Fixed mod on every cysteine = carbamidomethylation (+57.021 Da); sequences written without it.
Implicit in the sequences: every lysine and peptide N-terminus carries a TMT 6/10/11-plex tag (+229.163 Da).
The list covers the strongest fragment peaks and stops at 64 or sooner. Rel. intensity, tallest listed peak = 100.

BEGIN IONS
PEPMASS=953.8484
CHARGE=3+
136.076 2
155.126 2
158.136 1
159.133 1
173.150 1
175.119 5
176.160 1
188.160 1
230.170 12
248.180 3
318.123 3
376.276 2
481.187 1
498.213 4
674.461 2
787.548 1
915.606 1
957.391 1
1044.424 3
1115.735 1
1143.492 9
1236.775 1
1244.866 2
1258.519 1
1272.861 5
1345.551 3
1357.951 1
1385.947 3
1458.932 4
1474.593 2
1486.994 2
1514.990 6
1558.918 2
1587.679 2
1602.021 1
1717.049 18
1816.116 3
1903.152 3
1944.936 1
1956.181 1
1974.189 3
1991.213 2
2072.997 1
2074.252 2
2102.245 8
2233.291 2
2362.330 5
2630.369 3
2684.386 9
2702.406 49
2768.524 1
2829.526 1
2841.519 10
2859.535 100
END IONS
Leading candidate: SKIQKLESDVSAQMEYCR
Confidence: 99%
Alternative assignments: -
Modified residues: only the fixed ones | Formula: C114[13C]12H210N29[15N]3O38S2 | From protein: Fibrinogen beta chain (FGB, P02675) | Position in protein: 207-224 | Order not fixed by the main ion series: S1-K2, Y16-C17
Identified fragments: immonium Y at 136.076; y1 at 175.119; whole tag at 230.170; y2-NH3 at 318.123; y3-NH3 at 481.187; y3 at 498.213; b2 at 674.461; b3 at 787.548; b4 at 915.606; y7 at 957.391; y8 at 1044.424; y9 at 1143.492; a5 at 1244.866; y10 at 1258.519; b5 at 1272.861; y11 at 1345.551; a6 at 1357.951; b6 at 1385.947; y12 at 1474.593; a7 at 1486.994; b7 at 1514.990; y13 at 1587.679; b8 at 1602.021; b9 at 1717.049; b10 at 1816.116; b11 at 1903.152; y14 at 1944.936; b12-H2O at 1956.181; b12 at 1974.189; y15 at 2072.997; a13 at 2074.252; b13 at 2102.245; b14 at 2233.291; b15 at 2362.330; parent at 2859.535

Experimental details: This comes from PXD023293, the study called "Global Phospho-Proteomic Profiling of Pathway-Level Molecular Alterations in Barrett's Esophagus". The sample was obtained from Homo sapiens. Conditions of this sample: material: esophageal biopsy; multiplexed: Barrett's esophagus, paired adjacent normal and non-Barrett's control biopsies. Cleavage enzyme: trypsin. Spectrometer: Q Exactive HF-X. Fragment peaks have been charge-reduced to 1+ wherever their charge could be determined.